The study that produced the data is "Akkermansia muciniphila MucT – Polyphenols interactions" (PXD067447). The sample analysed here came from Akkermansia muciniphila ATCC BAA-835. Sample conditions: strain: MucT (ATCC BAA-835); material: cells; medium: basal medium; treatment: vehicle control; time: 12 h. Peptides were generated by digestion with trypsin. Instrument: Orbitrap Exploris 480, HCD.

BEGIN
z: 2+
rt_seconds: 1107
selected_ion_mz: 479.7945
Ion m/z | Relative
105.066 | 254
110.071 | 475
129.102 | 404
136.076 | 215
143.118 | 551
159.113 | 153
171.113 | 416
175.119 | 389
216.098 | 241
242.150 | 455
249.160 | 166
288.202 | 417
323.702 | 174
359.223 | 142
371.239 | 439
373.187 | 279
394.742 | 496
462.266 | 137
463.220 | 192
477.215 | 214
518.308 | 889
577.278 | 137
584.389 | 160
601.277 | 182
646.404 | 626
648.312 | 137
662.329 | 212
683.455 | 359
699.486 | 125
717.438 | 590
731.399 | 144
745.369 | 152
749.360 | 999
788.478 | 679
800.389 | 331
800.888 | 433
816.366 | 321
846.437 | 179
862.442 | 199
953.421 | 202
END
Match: GLAAKFPVR
Reliability: 99%
Close rivals: none close
Modifications: none
Error: -1.6 ppm
From protein: Tetratricopeptide repeat protein (Amuc_0543, B2UP11)
Residues: 139-147
Species: Akkermansia muciniphila
Identified fragments: 143.12 a2, 171.11 b2, 175.12 y1, 242.15 b3, 323.70 y5++, 359.22 y6++, 371.24 y3, 394.74 y7++, 518.31 y4, 646.40 y5, 717.44 y6, 788.48 y7